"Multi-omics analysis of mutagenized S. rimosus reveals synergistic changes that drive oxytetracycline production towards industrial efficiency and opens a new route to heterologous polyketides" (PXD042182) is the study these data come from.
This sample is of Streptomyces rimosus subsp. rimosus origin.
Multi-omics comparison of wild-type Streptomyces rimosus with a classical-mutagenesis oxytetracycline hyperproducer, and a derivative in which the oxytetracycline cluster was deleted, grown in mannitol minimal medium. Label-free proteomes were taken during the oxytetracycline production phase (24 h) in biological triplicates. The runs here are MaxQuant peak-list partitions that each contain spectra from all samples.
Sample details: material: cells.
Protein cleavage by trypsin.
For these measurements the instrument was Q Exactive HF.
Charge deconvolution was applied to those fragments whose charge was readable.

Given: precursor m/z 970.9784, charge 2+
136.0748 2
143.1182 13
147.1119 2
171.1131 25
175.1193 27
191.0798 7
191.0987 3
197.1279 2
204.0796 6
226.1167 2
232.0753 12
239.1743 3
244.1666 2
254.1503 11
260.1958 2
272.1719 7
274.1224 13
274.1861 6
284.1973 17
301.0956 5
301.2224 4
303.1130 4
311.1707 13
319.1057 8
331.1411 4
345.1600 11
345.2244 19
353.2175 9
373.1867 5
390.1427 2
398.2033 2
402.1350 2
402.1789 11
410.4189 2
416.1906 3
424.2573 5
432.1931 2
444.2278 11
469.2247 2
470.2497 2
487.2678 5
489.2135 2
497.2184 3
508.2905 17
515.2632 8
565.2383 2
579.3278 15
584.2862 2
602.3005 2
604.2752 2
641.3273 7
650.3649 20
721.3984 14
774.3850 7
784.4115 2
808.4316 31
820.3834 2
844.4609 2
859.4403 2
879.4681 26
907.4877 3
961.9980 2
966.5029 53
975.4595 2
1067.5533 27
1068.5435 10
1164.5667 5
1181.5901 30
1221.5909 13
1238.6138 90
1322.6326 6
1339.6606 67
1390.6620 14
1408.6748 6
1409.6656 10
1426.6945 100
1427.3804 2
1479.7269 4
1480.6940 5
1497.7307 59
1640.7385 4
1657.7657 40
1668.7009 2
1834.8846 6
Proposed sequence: AVIC(cam)ASTGNTSASAAAYAVR (0.99)
Chemical formula: C80H133N25O29S | Calculated monoisotopic mass: 1939.9422 Da | Share of listed intensity explained: 83% | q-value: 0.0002 | Protein match: Threonine synthase (thrC2, A0ABY3YYI6) | Protein's organism: Streptomyces rimosus
Assignments: Imm-Y = 136.0748, a2 = 143.1182, b2 = 171.1131, y1 = 175.1193, int C(cam)A-CO = 204.0796, int C(cam)A = 232.0753, int IC(cam) = 274.1224, y2 = 274.1861, b3 = 284.1973, int C(cam)AS-H2O = 301.0956, int C(cam)AS = 319.1057, int IC(cam)A = 345.1600, y3 = 345.2244, int IC(cam)AS = 432.1931, b4 = 444.2278, a5 = 487.2678, y4 = 508.2905, b5 = 515.2632, y5 = 579.3278, b6-H2O = 584.2862, b6 = 602.3005, y6 = 650.3649, y7 = 721.3984, y8 = 808.4316, y17-H2O^2 = 820.3834, y9 = 879.4681, y10 = 966.5029, b10 = 975.4595, y11 = 1067.5533, y12-NH3 = 1164.5667, y12 = 1181.5901, y13-NH3 = 1221.5909, y13 = 1238.6138, y14-NH3 = 1322.6326, y14 = 1339.6606, y15-H2O = 1408.6748, y15-NH3 = 1409.6656, y15 = 1426.6945, y16-H2O = 1479.7269, y16-NH3 = 1480.6940, y16 = 1497.7307, y17-NH3 = 1640.7385, y17 = 1657.7657